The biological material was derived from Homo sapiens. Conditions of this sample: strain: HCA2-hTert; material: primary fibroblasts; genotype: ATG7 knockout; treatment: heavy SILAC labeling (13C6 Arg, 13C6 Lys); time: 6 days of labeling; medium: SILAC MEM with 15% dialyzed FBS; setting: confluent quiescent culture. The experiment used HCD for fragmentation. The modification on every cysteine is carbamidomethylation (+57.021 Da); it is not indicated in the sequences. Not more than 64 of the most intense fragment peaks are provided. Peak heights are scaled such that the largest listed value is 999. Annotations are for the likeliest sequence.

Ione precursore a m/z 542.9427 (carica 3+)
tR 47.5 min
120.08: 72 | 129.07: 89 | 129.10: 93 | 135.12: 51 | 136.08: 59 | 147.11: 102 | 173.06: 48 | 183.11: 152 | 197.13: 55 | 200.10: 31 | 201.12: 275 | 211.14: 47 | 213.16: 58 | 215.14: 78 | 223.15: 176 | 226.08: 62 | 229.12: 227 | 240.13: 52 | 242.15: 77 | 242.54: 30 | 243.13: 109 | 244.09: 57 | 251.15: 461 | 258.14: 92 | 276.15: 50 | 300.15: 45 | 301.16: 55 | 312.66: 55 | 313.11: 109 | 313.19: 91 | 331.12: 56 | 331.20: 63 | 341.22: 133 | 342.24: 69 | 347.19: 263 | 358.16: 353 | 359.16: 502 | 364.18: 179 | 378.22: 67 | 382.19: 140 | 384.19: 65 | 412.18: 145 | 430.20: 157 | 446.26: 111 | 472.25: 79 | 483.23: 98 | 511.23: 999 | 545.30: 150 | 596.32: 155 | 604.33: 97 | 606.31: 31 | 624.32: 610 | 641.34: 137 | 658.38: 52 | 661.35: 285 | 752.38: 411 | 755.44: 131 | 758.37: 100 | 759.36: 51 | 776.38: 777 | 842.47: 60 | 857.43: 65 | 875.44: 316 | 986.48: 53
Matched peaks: 129.10 (y1-H2O) | 147.11 (y1) | 173.06 (int N[Deamidated]G) | 183.11 (int TV-H2O) | 201.12 (int TV) | 215.14 (int EI-CO) | 223.15 (a2) | 242.15 (int IQ) | 243.13 (int EI) | 251.15 (b2) | 258.14 (y2-H2O) | 276.15 (y2) | 300.15 (int VAE) | 312.66 (b5^2+) | 331.12 (int N[Deamidated]GGT) | 341.22 (int IQV) | 347.19 (y3) | 364.18 (b3-H2O) | 382.19 (b3) | 446.26 (y4) | 511.23 (b4) | 596.32 (a5) | 604.33 (y6) | 606.31 (b5-H2O) | 624.32 (b5) | 661.35 (y7) | 752.38 (b6) | 758.37 (y8-H2O) | 759.36 (y8-NH3) | 776.38 (y8) | 857.43 (y9-H2O) | 875.44 (y9) | 986.48 (y10-NH3)
Likeliest peptide: HLMEIQVN[Deamidated]GGTVAEK (almost certain, 99%)
Modified residues: deamidation on N8
Chemical formula: C69H115N19O24S
Calculated mass: 1625.8083 Da
Protein match: Large ribosomal subunit protein uL3 (RPL3, P39023)
Order taken from the database: H1-L2, G10-T11